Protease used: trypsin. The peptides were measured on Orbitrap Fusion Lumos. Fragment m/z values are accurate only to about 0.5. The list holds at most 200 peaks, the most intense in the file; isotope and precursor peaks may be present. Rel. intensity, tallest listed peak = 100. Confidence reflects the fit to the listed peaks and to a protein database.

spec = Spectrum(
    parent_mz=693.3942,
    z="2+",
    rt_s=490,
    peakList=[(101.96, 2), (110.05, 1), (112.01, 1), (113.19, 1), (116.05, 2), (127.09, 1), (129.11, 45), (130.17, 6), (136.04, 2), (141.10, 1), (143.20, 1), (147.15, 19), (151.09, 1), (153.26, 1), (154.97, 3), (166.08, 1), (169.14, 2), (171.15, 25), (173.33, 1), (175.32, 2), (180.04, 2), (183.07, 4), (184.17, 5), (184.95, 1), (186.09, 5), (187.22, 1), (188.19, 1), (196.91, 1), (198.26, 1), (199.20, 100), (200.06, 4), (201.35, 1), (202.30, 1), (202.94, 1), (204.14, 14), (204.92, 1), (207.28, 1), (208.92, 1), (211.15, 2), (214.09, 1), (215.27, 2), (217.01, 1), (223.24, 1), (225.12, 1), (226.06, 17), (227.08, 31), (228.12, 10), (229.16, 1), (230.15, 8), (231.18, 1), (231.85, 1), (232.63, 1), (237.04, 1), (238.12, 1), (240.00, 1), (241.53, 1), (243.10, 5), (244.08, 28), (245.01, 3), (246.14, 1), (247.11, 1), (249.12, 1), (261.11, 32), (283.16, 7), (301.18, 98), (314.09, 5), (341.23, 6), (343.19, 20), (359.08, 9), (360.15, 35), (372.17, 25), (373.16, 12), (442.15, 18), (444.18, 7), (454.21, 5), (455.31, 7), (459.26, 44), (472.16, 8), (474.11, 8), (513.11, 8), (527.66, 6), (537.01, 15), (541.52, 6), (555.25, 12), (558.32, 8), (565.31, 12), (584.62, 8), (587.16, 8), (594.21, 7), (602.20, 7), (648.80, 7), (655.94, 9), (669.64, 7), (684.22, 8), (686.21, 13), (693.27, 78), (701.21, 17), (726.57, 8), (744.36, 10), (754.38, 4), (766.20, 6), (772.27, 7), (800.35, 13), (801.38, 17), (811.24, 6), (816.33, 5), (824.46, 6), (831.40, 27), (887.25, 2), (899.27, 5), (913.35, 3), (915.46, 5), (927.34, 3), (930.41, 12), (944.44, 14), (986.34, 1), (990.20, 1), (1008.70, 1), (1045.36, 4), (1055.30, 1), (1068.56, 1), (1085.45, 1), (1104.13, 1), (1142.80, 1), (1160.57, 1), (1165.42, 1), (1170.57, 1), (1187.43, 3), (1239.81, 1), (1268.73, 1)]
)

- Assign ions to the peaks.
  147.15 [y1 +K] | 204.14 [y2 +G] | 301.18 [y3 +P] | 372.17 [y4 +A] | 744.36 [y7 +LC[Carbamidomethyl]V] | 831.40 [y8 +S] | 944.44 [y9 +L] | 537.01 [y10^2+ +K] | 594.21 [y11^2+ +D] | 199.20 [b2 +VV] | 314.09 [b3 +D] | 442.15 [b4 +K] | 555.25 [b5 +L] | 915.46 [b8 +SLC[Carbamidomethyl]] | 129.11 [y1-18] | 186.09 [y2-18] | 283.16 [y3-18] | 454.21 [y5-17] | 171.15 [a2]

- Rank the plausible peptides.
  VVDKLSLC[Carbamidomethyl]VAPGK
Confidence: 0.99